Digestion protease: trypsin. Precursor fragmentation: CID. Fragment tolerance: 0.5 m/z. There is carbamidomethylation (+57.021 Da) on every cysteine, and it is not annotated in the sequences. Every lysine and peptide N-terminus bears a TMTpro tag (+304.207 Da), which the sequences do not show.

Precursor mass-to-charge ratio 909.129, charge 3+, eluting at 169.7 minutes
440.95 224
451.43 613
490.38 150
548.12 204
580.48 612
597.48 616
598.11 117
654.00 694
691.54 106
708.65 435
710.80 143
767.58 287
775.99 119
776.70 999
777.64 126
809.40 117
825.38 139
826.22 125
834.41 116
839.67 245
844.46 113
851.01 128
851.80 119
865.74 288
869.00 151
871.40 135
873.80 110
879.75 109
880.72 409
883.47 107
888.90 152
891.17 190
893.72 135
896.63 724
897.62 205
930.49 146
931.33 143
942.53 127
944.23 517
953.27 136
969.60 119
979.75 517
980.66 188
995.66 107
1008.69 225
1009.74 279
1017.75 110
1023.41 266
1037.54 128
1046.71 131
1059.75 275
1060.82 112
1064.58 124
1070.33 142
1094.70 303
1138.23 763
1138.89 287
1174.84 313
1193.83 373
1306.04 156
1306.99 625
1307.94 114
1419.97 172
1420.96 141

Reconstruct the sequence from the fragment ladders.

Neutral mass 2724.365 Da (precursor m/z 909.129, 3+).

Stepping through the y ions from the C-terminus, beginning from water plus a proton (19.018):
y1 451.43: +432.41 = K(+304.21)
y2 580.48: +129.05 = E
y3 708.65: +128.17 = Q
y4 839.67: +131.02 = M
y5 896.63: +56.96 = G
y6 1059.75: +163.12 = Y
y7 1174.84: +115.09 = D
y9 1419.97: +245.13 = a gap that fits M + N (order open)
What is left from the last y ion to MH+: 1305.40 = unidentified residues

b series, reading in from the N-terminus, initial value a proton (1.007):
b 767.58: +766.57 = unidentified residues
b 880.72: +113.14 = L/I
b 979.75: +99.03 = V
b 1094.70: +114.95 = D
b 1193.83: +99.13 = V
b 1306.99: +113.16 = L/I

That gives (766.57 Da)LVDVL(245.13 Da)DYGMQEK; these steps do not settle the rest. Any L could be I.

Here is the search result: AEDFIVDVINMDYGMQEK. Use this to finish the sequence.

(+304.21)-AEDF accounts for the 766.57 gap (calc. 766.382).
NM accounts for the 245.13 gap (calc. 245.083).
Calculated mass 2724.364 Da; observed 2724.365 Da.

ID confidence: 99%
Peaks accounted for:
451.43 y1 +K
580.48 y2 +E
708.65 y3 +Q
839.67 y4 +M
896.63 y5 +G
1059.75 y6 +Y
1174.84 y7 +D
1419.97 y9 +NM
710.80 y9++
767.58 b4
880.72 b5 +I
979.75 b6 +V
1094.70 b7 +D
1193.83 b8 +V
597.48 b8++
1306.99 b9 +I
654.00 b9++
776.70 b11++ +NM
834.41 b12++ +D
944.23 b14++ +YG
1009.74 b15++ +M
1138.23 b17++ +QE
691.54 y3-NH3
897.62 y5 M+1
980.66 b6 M+1
1060.82 y6 M+1
1307.94 b9 M+1